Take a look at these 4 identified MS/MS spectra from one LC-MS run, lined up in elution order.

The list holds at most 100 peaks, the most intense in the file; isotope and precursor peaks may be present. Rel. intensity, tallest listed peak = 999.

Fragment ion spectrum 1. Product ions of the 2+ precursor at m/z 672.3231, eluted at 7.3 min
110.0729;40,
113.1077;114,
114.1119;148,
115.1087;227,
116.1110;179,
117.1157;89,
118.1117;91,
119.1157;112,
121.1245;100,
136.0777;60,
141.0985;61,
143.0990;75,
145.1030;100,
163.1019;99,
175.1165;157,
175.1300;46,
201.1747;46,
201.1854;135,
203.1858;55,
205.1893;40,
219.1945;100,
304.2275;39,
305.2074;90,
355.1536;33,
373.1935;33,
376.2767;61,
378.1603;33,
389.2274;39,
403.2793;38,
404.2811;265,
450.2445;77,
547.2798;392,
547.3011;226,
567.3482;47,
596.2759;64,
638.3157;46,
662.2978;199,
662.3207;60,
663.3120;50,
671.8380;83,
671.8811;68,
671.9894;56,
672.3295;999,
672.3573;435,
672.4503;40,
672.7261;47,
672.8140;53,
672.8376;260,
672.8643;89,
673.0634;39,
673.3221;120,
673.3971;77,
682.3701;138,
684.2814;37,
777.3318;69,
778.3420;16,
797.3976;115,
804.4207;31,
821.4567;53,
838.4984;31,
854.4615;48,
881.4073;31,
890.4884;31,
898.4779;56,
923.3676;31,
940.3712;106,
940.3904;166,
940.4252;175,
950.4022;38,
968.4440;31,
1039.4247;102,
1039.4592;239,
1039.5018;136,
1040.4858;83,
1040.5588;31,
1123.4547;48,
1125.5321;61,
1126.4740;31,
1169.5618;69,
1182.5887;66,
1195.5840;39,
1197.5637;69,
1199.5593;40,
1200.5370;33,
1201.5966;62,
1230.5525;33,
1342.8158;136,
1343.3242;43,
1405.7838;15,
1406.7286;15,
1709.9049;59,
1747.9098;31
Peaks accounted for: 175.1165: y1 | 547.2798: y5 | 662.3207: y6 | 777.3318: y7 | 940.3904: y8 | 404.2811: b1 | 567.3482: b2 | 682.3701: b3 | 797.3976: b4 | 1169.5618: b8 | 923.3676: y8-NH3 | 136.0777: Y immonium | 113.1077: reporter | 114.1119: reporter | 115.1087: reporter | 116.1110: reporter | 117.1157: reporter | 118.1117: reporter | 119.1157: reporter | 778.3420: y7 13C
Rank 1: (itraq8)-VYDDGTVDR
Est. probability: 98%

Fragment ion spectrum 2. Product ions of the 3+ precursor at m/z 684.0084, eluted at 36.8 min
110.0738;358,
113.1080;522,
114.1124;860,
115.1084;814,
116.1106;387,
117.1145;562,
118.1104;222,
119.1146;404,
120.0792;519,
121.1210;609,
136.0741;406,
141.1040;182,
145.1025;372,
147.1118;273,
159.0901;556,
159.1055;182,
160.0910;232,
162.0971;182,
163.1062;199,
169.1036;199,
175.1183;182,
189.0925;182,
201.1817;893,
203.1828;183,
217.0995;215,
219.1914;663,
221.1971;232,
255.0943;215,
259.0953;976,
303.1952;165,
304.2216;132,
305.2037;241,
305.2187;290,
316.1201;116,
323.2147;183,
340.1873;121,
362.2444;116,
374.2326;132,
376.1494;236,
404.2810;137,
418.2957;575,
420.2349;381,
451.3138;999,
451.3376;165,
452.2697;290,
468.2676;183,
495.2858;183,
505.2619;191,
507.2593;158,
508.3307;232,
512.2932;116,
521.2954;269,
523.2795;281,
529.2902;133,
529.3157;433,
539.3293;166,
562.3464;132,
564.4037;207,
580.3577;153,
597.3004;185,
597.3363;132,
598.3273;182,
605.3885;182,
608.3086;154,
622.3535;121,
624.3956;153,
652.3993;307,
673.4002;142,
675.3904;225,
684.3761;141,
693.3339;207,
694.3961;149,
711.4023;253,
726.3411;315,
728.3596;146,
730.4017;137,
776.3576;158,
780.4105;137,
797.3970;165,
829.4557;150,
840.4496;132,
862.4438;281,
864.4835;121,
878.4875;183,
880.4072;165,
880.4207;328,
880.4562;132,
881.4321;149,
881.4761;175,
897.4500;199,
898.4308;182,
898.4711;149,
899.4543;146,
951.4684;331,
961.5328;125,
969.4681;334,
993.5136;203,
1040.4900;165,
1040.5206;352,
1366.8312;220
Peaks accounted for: 451.3138: y1 | 580.3577: y2 | 711.4023: y3 | 840.4496: y4 | 897.4500: y5 | 468.2676: b1 | 797.3970: b4 | 898.4308: b5 | 969.4681: b6 | 1040.5206: b7 | 562.3464: y2-H2O | 880.4562: y5-NH3 | 993.5136: y6-NH3 | 880.4207: b5-H2O | 951.4684: b6-H2O | 136.0741: Y immonium | 113.1080: reporter | 114.1124: reporter | 115.1084: reporter | 116.1106: reporter | 117.1145: reporter | 118.1104: reporter | 119.1146: reporter | 121.1210: reporter
Rank 1: (itraq8)-YEEATAALGEMEK(itraq8)
Est. probability: 99%

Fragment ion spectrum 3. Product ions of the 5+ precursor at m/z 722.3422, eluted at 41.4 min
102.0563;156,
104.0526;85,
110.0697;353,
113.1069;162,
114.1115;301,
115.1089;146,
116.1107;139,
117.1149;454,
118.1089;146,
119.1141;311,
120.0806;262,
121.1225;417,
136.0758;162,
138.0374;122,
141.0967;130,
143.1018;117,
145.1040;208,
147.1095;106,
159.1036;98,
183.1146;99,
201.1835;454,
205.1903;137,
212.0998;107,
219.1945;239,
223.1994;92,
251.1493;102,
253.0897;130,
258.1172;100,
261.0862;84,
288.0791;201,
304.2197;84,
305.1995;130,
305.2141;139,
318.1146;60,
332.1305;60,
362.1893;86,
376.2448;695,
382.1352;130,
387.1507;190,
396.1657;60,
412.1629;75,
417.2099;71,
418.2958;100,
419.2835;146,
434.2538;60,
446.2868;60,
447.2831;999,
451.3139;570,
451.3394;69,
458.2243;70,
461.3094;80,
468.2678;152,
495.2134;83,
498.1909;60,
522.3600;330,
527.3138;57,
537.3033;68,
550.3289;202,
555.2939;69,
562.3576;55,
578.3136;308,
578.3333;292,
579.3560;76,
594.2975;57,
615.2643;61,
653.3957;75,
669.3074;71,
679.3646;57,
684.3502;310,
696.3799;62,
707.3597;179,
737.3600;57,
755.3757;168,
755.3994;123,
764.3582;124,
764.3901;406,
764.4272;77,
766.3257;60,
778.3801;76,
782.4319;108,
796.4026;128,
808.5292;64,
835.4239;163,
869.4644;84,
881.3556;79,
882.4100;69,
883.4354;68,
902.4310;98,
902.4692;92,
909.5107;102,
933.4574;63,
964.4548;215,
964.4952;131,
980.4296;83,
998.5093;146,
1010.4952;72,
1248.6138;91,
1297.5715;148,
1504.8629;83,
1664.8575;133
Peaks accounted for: 451.3139: y1 | 522.3600: y2 | 653.3957: y3 | 782.4319: y4 | 869.4644: y5 | 998.5093: y6 | 1664.8575: y12 | 376.2448: b1 | 447.2831: b2 | 578.3333: b3 | 707.3597: b4 | 764.3901: b5 | 835.4239: b6 | 964.4548: b7 | 764.4272: y4-H2O | 419.2835: a2 | 550.3289: a3 | 288.0791: internal GDD | 382.1352: internal EHD | 387.1507: internal EGAE | 417.2099: internal PTAF | 495.2134: internal LEHD | 104.0526: M immonium | 110.0697: H immonium | 113.1069: reporter | 114.1115: reporter | 115.1089: reporter | 116.1107: reporter | 117.1149: reporter | 118.1089: reporter | 119.1141: reporter | 121.1225: reporter
Rank 1: (itraq8)-AAMEGAEVGDDVLEHDPTAFHLESEMAK(itraq8)
Est. probability: 99%

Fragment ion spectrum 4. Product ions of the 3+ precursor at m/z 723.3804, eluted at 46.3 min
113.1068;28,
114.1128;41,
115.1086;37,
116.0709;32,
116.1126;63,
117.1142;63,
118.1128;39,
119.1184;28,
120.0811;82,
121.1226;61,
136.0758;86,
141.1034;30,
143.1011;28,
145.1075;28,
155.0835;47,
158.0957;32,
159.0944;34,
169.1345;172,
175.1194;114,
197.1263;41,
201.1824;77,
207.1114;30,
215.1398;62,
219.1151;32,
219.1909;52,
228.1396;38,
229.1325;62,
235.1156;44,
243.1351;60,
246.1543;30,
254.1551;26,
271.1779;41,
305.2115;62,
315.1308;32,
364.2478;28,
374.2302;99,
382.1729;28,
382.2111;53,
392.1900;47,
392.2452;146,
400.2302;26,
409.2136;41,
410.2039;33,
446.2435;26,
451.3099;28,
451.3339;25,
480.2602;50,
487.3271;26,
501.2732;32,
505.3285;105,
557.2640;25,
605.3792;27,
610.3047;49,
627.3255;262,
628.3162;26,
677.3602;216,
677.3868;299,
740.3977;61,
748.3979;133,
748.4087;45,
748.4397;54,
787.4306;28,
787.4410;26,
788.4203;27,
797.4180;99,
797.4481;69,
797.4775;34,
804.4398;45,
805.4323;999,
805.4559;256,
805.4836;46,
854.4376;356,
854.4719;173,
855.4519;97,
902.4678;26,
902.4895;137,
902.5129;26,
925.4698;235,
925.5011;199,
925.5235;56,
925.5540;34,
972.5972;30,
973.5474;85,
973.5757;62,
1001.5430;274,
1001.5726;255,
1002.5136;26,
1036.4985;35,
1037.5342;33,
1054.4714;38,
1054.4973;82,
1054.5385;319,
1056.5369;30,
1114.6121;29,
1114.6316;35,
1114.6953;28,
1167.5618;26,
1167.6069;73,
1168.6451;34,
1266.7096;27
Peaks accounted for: 175.1194: y1 | 246.1543: y2 | 409.2136: y3 | 480.2602: y4 | 627.3255: y5 | 740.3977: y6 | 797.4180: y7 | 854.4376: y8 | 925.5011: y9 | 1054.5385: y10 | 1167.6069: y11 | 392.2452: b1 | 505.3285: b2 | 677.3868: b4 | 748.4087: b5 | 805.4323: b6 | 902.4895: b7 | 1001.5430: b8 | 1114.6316: b9 | 229.1325: y2-NH3 | 392.1900: y3-NH3 | 610.3047: y5-NH3 | 1036.4985: y10-H2O | 487.3271: b2-H2O | 787.4306: b6-H2O | 364.2478: a1 | 169.1345: internal PV-CO | 197.1263: internal PV | 215.1398: internal IE-CO | 243.1351: internal IE | 315.1308: internal EAGG | 382.1729: internal FAY | 136.0758: Y immonium | 305.2115: intact tag | 113.1068: reporter | 114.1128: reporter | 115.1086: reporter | 116.1126: reporter | 117.1142: reporter | 118.1128: reporter | 119.1184: reporter | 121.1226: reporter
Rank 1: (itraq8)-SIGDAGPVIEAGGIFAYAR
Est. probability: 99%

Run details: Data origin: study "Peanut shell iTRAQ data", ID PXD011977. Sample species: Arachis hypogaea. The sample: run type: fraction series; material: shell; extract: high-pH reversed-phase peptide fraction; itraq channels: mixed treatment conditions. Protein digestion was performed with trypsin. Acquisition was done on TripleTOF 5600.